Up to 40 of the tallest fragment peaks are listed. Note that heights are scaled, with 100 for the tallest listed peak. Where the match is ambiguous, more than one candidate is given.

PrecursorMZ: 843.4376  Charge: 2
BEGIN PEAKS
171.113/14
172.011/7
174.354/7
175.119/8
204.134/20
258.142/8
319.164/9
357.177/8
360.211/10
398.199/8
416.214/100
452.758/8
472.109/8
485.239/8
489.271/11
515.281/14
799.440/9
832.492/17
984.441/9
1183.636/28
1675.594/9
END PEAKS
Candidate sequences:
1) VATGSSPTSVGNLVPDGK | probable
PTMs: none
Theoretical neutral mass: 1684.8632 Da
Error: -1.5 ppm
Matched intensity: 66%
Bonds covered: 7 of 17
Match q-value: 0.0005
From protein: Dihydrolipoyl dehydrogenase (lpdA, O66945)
Position in protein: 138-155
Precursor neutral mass: 1684.861 Da
Peptide ends: one end was not made by the enzyme
Order taken from the database: V1-A2, T3-S5, P7-V10, G11-L13, V14-P15, G17-K18
What each peak is: 171.113 b2, 204.134 y2, 319.164 y3, 398.199 b5-H2O, 416.214 b5, 485.239 b6-H2O, 515.281 y5, 799.440 y8, 1183.636 y12

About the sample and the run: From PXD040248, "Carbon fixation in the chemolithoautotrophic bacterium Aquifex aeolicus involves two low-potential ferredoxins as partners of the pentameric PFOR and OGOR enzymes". The biological source of the sample is Aquifex aeolicus. Conditions of this sample: strain: VF5; material: cells; medium: SME mineral medium with thiosulfate under H2/CO2; time: late exponential phase; extract: total protein extract (5% SDS), S-Trap digestion. The enzyme used for digestion was trypsin. The instrument in this experiment was Q Exactive; ions were fragmented by HCD.